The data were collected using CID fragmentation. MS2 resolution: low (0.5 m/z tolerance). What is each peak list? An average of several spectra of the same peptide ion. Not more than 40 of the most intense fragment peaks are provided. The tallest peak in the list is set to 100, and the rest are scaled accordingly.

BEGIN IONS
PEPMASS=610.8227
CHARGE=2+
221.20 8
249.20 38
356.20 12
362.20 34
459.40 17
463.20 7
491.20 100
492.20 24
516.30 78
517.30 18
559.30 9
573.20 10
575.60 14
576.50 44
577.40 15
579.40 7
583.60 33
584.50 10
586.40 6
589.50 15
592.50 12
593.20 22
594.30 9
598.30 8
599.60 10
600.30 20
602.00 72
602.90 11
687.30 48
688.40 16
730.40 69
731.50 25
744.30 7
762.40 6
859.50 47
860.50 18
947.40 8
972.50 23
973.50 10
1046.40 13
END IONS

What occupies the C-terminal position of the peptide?
R, that is, arginine.

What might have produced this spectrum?
Q(-17.03)HLEITGGQVR
Estimated confidence: very strong, 99%

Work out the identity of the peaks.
{"a2": 221.20, "b2": 249.20, "b3": 362.20, "y4": 459.40, "a4": 463.20, "b4": 491.20, "b4+i": 492.20, "y5": 516.30, "y5+i": 517.30, "b5-H2O": 586.40, "y6-NH3": 600.30, "precursor-H2O²⁺": 602.00, "b6-H2O": 687.30, "b6-H2O+i": 688.40, "y7": 730.40, "y7+i": 731.50, "b7-H2O": 744.30, "b7": 762.40, "y8": 859.50, "y8+i": 860.50, "b9": 947.40, "y9": 972.50, "y9+i": 973.50, "b10": 1046.40}

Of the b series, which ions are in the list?
b2, b3, b4, b7, b9 and b10.

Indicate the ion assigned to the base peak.
The peak at m/z 491.20 belongs to b4, i.e. the first 4 residues (QHLE), charge 1+.